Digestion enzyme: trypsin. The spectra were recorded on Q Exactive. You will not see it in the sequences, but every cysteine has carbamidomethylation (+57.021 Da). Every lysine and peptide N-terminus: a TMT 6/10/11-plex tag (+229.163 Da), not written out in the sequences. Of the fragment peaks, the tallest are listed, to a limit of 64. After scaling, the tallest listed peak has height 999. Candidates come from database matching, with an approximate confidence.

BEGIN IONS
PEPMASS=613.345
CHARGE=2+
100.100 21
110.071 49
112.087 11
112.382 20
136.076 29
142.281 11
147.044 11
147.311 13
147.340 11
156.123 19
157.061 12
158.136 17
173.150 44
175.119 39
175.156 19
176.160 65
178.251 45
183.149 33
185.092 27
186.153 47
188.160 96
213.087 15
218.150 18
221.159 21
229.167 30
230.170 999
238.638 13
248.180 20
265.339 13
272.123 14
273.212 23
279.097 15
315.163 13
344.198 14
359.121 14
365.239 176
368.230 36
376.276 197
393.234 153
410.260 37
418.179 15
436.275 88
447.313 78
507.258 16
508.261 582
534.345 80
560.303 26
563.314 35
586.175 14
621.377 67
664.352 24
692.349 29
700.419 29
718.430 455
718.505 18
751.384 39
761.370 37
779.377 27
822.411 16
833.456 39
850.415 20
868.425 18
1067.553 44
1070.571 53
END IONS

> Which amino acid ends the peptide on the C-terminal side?
It is lysine (K).

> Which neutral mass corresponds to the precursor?
The value is 1224.675 Da, the product of (m/z − 1.00728) and 2.

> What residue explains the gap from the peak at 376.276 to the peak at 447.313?
It works out to 71.037, which fits alanine (A) (residue mass 71.037).

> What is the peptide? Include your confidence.
YDPSSAK (secure, 99%)

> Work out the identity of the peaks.
376.276 -> y1; 447.313 -> y2; 534.345 -> y3; 621.377 -> y4; 718.430 -> y5; 833.456 -> y6; 393.234 -> b1; 508.261 -> b2; 692.349 -> b4; 779.377 -> b5; 850.415 -> b6; 700.419 -> y5-H2O; 761.370 -> b5-H2O; 365.239 -> a1; 664.352 -> a4; 751.384 -> a5; 185.092 -> int. PS; 213.087 -> int. DP; 272.123 -> int. PSS; 136.076 -> immonium Y; 230.170 -> cleaved tag